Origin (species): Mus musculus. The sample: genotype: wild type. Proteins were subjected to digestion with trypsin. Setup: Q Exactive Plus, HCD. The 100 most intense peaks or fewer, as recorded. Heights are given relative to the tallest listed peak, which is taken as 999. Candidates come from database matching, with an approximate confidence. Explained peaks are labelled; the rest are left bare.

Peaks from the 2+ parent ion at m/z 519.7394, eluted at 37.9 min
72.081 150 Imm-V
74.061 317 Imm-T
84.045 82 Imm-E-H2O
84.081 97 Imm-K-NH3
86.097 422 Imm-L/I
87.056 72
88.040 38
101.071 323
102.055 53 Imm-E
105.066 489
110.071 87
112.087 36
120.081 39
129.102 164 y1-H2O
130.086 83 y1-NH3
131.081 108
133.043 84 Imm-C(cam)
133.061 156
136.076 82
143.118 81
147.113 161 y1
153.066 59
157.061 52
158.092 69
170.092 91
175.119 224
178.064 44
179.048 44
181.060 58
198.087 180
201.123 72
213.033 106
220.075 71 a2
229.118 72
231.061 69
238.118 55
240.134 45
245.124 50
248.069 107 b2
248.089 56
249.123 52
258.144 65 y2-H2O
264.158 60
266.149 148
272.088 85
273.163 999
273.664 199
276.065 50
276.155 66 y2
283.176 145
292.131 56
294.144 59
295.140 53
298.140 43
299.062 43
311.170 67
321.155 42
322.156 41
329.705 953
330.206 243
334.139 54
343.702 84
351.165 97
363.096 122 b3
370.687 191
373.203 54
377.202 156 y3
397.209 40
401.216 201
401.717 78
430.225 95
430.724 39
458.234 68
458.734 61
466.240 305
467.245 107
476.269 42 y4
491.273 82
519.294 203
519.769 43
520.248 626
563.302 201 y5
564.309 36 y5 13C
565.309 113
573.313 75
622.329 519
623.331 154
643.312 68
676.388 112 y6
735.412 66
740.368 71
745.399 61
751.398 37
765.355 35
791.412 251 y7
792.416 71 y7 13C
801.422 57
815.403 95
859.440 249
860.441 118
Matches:
  SC[+57.0215]N[+0.9840]ISVTEK (95%)
Modified residues: carbamidomethylation on C2 and deamidation on N3
Chemical formula: C41H71N11O18S
Monoisotopic mass: 1037.4699 Da
Precursor mass error: -5.5 ppm
Species: Mus musculus
Stretches of unproven order: S1-C2